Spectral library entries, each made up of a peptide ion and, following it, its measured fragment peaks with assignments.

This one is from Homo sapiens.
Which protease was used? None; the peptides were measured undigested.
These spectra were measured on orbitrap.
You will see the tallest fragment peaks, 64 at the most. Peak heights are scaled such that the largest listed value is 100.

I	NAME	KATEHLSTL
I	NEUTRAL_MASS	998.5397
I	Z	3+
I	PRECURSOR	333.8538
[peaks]
'120.0811','11.1'
'123.0807','8.6'
'127.0758','9.7'
'129.1026','56.0'
'132.1023','25.9' y1
'136.0761','19.9'
'139.0757','8.9'
'153.0915','16.9'
'155.1072','7.0'
'155.1183','6.1'
'169.0864','30.6'
'171.0770','6.6'
'173.0815','19.8'
'173.1177','28.4'
'175.1120','6.3'
'185.0815','9.2'
'188.0712','16.4'
'193.0979','12.5'
'193.1228','10.6'
'195.1023','7.6'
'199.0972','5.7'
'203.1075','7.0'
'211.0970','6.9'
'221.0923','4.9'
'221.1174','5.5'
'235.1337','15.6'
'239.1285','5.9'
'241.1078','13.2'
'244.2143','7.5'
'245.1175','9.4'
'251.1512','8.1'
'253.1443','20.2'
'263.1281','29.4'
'267.1096','7.5'
'270.1512','10.7'
'271.1187','4.7'
'281.1057','5.2'
'281.1392','37.5'
'299.1144','6.6'
'299.1495','15.5'
'309.1335','14.1'
'316.1928','5.4'
'317.1712','5.0'
'368.1573','10.1' int. TEH
'413.2034','5.5' b4-NH3
'430.2308','9.1' b4
'431.2626','6.1'
'439.1960','8.9' int. ATEH
'522.2693','20.1'
'539.2939','10.8' a5
'549.2801','7.4' b5-H2O
'550.2628','35.1' b5-NH3
'552.2794','6.2'
'567.2898','100.0' b5
'621.3000','14.6'
'639.3117','5.8'
'648.2923','17.1'
'652.3801','7.7' a6
'665.4205','8.4'
'666.3025','28.5'
'680.3747','6.4' b6
'732.3691','18.0'
'749.3955','20.8' b7-H2O
'767.4005','8.5' b7
Reliability: confident